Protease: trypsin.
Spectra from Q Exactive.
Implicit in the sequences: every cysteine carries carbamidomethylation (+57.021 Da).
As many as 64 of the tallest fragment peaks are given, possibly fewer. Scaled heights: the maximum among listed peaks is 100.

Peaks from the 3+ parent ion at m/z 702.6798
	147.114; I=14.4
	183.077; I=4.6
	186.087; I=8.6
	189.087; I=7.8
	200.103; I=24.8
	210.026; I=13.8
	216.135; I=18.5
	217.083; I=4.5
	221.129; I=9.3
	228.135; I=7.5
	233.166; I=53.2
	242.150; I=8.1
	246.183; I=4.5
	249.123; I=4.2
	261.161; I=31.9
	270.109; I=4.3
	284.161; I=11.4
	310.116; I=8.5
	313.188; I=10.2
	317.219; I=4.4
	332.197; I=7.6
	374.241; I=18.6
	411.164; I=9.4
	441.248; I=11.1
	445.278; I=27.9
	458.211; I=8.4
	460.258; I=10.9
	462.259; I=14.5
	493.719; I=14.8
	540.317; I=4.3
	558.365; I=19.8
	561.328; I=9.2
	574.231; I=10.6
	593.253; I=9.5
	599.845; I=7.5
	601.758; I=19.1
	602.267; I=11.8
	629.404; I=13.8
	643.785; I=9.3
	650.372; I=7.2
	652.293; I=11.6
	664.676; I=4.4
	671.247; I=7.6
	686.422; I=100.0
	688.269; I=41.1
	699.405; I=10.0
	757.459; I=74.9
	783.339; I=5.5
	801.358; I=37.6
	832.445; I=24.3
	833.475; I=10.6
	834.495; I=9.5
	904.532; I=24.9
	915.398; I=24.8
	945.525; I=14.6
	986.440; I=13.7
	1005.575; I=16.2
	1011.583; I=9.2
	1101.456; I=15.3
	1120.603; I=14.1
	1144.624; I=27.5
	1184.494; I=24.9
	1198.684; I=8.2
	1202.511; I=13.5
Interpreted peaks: y_1 (147.114), NA internal (186.087), DT-CO internal (189.087), AGA internal (200.103), DT internal (217.083), TF-CO internal (221.129), NI internal (228.135), GAI internal (242.150), y_2 (246.183), TF internal (249.123), b_3 (310.116), AGAI internal (313.188), y_3 (317.219), y_4 (374.241), b_4 (411.164), y_5 (445.278), b_9^2+ (493.719), y_6 (558.365), b_5 (574.231), b_11-NH3^2+ (593.253), b_11^2+ (601.758), y_7 (629.404), b_6-NH3 (671.247), y_8 (686.422), b_6 (688.269), y_9 (757.459), b_7-H2O (783.339), b_7 (801.358), y_10 (904.532), b_8 (915.398), b_9 (986.440), y_11 (1005.575), b_10 (1101.456), y_12 (1120.603), b_11-H2O (1184.494), b_11 (1202.511)
Ranked matches:
#1 DGHTYNINADTFAGAIAGAVK, secure
Precursor error: -0.1 ppm | Bonds covered: 18 of 20 | Order taken from the database: D1-H3